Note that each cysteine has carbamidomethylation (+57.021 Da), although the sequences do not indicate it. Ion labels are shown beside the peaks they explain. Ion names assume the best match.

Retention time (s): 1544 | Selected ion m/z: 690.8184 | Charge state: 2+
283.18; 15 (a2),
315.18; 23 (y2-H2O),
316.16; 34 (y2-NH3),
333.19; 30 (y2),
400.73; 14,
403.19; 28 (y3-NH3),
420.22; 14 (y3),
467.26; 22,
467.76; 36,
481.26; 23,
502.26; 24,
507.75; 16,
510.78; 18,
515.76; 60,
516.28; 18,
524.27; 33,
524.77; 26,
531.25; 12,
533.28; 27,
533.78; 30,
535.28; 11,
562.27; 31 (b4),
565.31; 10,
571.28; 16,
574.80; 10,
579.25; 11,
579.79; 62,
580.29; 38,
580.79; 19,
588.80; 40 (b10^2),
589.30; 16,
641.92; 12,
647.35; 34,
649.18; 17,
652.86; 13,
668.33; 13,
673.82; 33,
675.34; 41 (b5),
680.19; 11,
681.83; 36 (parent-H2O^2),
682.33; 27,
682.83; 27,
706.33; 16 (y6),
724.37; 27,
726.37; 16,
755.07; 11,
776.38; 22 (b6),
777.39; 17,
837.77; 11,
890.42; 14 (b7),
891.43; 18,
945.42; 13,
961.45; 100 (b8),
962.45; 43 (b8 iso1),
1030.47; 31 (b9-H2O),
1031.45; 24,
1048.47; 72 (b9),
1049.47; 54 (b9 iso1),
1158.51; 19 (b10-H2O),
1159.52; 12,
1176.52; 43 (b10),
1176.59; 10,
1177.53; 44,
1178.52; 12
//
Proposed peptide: YFNHITNASQW (0.99)
Mods: none
Bonds covered: 7 of 10
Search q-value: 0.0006
Organism: Homo sapiens
Observed mass: 1379.622 Da
Residues the ladder does not order: Y1-H4

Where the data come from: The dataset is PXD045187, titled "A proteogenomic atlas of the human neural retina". The sample under study is from Homo sapiens. Sample details: material: neural retina; clinical group: healthy (no visual impairment). Proteins were cut into peptides with chymotrypsin. MS instrument: timsTOF Pro 2. Fragment tolerance: 0.5 m/z.